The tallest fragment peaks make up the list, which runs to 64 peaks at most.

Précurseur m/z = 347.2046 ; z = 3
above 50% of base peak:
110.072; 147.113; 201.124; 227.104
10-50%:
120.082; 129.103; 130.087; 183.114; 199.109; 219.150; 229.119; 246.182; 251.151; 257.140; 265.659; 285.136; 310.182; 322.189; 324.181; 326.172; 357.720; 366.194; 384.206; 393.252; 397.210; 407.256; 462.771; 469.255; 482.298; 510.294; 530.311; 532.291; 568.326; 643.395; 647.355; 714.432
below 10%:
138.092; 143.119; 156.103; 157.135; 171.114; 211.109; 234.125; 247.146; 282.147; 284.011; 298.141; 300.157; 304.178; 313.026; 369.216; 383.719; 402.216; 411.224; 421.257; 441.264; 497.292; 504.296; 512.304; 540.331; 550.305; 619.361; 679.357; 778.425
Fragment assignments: 147.11 y1 +K, 246.18 y2 +V, 393.25 y3 +F, 530.31 y4 +H, 265.66 y4^2+, 643.40 y5 +L, 714.43 y6 +A, 357.72 y6^2+, 407.26 y7^2+ +V, 227.10 b2 +PE, 326.17 b3 +V, 397.21 b4 +A, 510.29 b5 +L, 647.36 b6 +H, 324.18 b6^2+, 129.10 y1-18, 130.09 y1-17, 512.30 y4-18, 462.77 y8-18^2+, 199.11 a2, 369.22 a4, 482.30 a5, 619.36 a6, 143.12 internal VA-28, 171.11 internal VA, 201.12 internal EV-28, 211.11 internal EV-18, 219.15 internal FV-28, 229.12 internal EV, 247.15 internal FV, 251.15 internal LH, 257.14 internal HF-28, 282.15 internal EVA-18, 285.14 internal HF, 300.16 internal EVA, 322.19 internal ALH, 384.21 internal HFV, 421.26 internal VALH, 469.26 internal ALHF, 497.29 internal LHFV, 110.07 imm(H), 120.08 imm(F)
Interpretation: PEVALHFVK (99%)
Formula: C50H78N12O12
Mass error: +5.5 ppm
Intensity explained: 85%
From protein: Coatomer subunit alpha (COPA, P53621)
Precursor neutral mass: 1038.592 Da
Residues the ladder does not order: P1-E2

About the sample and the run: The sample was prepared from Homo sapiens. Fragmentation: HCD.